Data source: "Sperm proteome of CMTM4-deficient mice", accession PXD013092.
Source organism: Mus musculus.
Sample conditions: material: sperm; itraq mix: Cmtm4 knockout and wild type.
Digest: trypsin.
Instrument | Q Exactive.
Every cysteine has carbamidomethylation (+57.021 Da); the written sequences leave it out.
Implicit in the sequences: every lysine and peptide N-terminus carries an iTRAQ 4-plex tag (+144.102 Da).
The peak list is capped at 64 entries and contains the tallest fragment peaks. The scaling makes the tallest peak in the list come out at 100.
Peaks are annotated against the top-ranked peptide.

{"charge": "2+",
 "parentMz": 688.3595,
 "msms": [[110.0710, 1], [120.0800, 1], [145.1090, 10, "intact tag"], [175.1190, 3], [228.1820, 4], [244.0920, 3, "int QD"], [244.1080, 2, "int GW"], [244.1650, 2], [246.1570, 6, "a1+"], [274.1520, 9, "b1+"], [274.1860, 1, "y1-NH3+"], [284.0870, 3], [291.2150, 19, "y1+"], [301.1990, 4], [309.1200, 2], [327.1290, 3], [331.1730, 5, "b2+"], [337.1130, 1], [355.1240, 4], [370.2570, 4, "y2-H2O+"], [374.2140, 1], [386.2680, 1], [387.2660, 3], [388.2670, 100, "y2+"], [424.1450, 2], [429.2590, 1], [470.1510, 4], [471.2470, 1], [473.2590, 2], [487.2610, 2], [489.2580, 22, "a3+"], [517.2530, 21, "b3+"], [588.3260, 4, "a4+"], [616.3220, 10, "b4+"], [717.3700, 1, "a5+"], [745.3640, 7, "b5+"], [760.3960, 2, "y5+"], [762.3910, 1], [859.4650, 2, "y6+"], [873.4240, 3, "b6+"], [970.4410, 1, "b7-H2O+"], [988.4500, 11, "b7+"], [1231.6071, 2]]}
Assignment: EGWVEQDPK 0.99
Modifications: only the fixed ones
Monoisotopic mass: 1374.7023 Da
Mass error: +1.5 ppm
Intensity explained: 83%
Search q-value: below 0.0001